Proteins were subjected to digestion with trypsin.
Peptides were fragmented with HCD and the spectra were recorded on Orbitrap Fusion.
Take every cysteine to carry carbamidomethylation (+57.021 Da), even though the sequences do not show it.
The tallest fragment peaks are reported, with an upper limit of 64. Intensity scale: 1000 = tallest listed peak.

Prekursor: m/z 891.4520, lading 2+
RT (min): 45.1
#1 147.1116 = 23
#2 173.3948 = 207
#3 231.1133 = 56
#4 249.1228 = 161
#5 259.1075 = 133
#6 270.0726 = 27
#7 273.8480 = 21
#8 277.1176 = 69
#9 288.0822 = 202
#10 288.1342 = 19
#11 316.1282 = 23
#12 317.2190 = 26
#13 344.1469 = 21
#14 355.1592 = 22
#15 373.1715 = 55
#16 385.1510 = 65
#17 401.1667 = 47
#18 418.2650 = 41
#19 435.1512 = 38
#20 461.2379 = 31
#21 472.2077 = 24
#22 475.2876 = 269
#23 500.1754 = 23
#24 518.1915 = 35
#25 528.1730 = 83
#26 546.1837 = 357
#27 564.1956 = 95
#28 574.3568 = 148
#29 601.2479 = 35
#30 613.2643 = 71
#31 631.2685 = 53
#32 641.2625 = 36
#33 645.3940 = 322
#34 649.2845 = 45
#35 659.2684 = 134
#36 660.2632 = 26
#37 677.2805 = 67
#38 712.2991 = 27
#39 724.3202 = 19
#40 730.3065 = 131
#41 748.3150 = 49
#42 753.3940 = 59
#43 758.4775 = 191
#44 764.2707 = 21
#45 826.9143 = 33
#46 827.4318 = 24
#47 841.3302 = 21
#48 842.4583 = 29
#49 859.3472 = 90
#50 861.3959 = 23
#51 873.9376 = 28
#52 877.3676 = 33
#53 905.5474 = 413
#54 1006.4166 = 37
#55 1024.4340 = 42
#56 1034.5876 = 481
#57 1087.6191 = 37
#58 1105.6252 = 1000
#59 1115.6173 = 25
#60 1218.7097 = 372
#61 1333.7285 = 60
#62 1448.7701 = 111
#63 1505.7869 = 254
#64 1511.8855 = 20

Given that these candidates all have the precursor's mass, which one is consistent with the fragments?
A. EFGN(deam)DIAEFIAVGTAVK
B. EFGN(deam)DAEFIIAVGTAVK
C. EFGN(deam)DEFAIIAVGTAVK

A, i.e. EFGN(deam)DIAEFIAVGTAVK.

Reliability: firm
Identified fragments: 147.1116 = y1 | 317.2190 = y3 | 418.2650 = y4 | 475.2876 = y5 | 574.3568 = y6 | 645.3940 = y7 | 758.4775 = y8 | 905.5474 = y9 | 1034.5876 = y10 | 1105.6252 = y11 | 1218.7097 = y12 | 1333.7285 = y13 | 1448.7701 = y14 | 1505.7869 = y15 | 753.3940 = y15 2+ | 277.1176 = b2 | 564.1956 = b5 | 677.2805 = b6 | 748.3150 = b7 | 877.3676 = b8 | 1024.4340 = b9 | 1087.6191 = y11-H2O | 259.1075 = b2-H2O | 316.1282 = b3-H2O | 546.1837 = b5-H2O | 659.2684 = b6-H2O | 730.3065 = b7-H2O | 859.3472 = b8-H2O | 1006.4166 = b9-H2O | 249.1228 = a2 | 649.2845 = a6 | 288.0822 = internal-GN(deam)D | 344.1469 = internal-N(deam)DI | 401.1667 = internal-GN(deam)DI | 435.1512 = internal-FGN(deam)D | 461.2379 = internal-IAEF